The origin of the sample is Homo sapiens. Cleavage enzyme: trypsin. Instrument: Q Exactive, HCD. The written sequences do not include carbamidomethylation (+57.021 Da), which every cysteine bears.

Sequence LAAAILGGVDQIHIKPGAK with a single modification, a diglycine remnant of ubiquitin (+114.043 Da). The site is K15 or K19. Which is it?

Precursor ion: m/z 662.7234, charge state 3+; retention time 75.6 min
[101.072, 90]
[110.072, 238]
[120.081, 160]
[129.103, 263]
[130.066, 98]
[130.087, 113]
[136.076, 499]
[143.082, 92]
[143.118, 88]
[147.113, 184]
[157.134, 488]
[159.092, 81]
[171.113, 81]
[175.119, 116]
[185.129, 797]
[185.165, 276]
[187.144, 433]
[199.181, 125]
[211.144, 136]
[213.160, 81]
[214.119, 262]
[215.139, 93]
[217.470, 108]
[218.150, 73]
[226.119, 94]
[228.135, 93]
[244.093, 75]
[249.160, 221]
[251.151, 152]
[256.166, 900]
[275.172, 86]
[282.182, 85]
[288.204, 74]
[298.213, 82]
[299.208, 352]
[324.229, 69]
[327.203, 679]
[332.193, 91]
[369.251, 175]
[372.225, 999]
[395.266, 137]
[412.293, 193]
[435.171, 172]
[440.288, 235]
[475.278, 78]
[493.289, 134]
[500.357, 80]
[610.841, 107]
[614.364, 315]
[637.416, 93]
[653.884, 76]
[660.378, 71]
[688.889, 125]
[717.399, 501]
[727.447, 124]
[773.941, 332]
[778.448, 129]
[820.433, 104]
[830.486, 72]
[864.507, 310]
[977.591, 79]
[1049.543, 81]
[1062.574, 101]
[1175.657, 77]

The site of modification is K15; the peptide is LAAAILGGVDQIHIK(+114.04)PGAK. The evidence from y1 at 147.113, y3 at 275.172 and y4 at 372.225 fits K15 and not K19.

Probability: 99%
Assigned peaks: y1 147.113, y2 218.150, y3 275.172, y4 372.225, y5 614.364, y6 727.447, y7 864.507, y8 977.591, y10 2+ 610.841, y11 2+ 660.378, y12 2+ 688.889, y13 2+ 717.399, y14 2+ 773.941, y15 2+ 830.486, b2 185.129, b3 256.166, b4 327.203, b5 440.288, y1-H2O 129.103, y1-NH3 130.087, a2 157.134, a4 299.208, a5 412.293, internal-AA 143.082, internal-LG-CO 143.118, internal-LG 171.113, internal-AAA 214.119, internal-PGA 226.119, internal-LGG 228.135, internal-DQ 244.093, internal-IH 251.151, internal-AIL 298.213, internal-AAIL 369.251, internal-HIK(+114.04) 493.289, immonium Q 101.072, immonium H 110.072